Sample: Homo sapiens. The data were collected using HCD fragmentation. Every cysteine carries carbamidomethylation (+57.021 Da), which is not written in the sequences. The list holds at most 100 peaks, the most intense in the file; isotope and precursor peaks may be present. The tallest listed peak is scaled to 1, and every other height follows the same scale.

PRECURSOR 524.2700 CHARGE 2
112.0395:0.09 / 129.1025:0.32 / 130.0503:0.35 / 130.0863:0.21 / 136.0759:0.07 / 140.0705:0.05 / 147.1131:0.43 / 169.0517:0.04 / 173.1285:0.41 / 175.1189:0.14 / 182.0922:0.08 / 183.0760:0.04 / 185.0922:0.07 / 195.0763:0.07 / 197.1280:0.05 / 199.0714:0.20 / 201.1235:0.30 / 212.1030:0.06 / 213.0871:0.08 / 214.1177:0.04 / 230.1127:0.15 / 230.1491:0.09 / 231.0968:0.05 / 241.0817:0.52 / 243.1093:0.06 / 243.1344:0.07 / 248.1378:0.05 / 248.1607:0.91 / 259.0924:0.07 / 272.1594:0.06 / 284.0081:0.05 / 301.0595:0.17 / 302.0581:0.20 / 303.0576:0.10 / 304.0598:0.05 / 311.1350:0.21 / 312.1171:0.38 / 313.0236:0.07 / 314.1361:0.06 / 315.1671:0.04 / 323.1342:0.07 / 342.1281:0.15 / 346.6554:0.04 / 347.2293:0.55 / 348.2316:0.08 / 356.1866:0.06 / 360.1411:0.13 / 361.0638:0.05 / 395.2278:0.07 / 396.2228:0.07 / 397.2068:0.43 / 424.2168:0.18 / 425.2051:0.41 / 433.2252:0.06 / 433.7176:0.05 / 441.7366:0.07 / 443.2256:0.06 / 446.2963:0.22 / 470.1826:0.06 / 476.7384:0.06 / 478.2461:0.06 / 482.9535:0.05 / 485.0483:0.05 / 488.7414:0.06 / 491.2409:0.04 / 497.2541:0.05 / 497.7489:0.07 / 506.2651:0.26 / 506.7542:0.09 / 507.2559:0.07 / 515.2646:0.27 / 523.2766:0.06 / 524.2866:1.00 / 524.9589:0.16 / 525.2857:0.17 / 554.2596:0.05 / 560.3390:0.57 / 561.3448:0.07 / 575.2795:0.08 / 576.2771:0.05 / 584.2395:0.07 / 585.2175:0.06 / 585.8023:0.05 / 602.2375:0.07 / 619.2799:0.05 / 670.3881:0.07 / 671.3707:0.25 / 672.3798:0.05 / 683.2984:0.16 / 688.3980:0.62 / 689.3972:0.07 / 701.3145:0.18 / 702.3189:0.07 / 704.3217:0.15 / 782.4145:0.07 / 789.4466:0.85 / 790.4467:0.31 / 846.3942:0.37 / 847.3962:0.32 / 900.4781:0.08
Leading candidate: [+42.0106]-SETQNVVTK (prob. 99%)
Mods: acetylation on the N-terminus
Formula: C43H74N12O18
Explained intensity: 56%
Cleavages seen: 8 of 8
Observed mass: 1046.525 Da
Fragment matches: 147.11 = y1+, 248.16 = y2+, 347.23 = y3+, 446.30 = y4+, 560.34 = y5+, 688.40 = y6+, 789.45 = y7+, 395.23 = y7++, 130.05 = b1+, 259.09 = b2+, 360.14 = b3+, 602.24 = b5+, 701.31 = b6+, 129.10 = y1-H2O+, 130.09 = y1-NH3+, 230.15 = y2-H2O+, 272.16 = y5-NH3++, 670.39 = y6-H2O+, 671.37 = y6-NH3+, 900.48 = y8-H2O+, 241.08 = b2-H2O+, 342.13 = b3-H2O+, 470.18 = b4-H2O+, 584.24 = b5-H2O+, 585.22 = b5-NH3+, 683.30 = b6-H2O+, 231.10 = a2+, 515.26 = parent-H2O++, 173.13 = int(VT-CO), 201.12 = int(VT), 212.10 = int(TQ-H2O), 214.12 = int(NV), 230.11 = int(TQ), 243.11 = int(QN), 443.23 = int(TQNV), 348.23 = y3+ isotope, 561.34 = y5+ isotope, 672.38 = y6-NH3+ isotope, 689.40 = y6+ isotope, 702.32 = b6+ isotope, 790.45 = y7+ isotope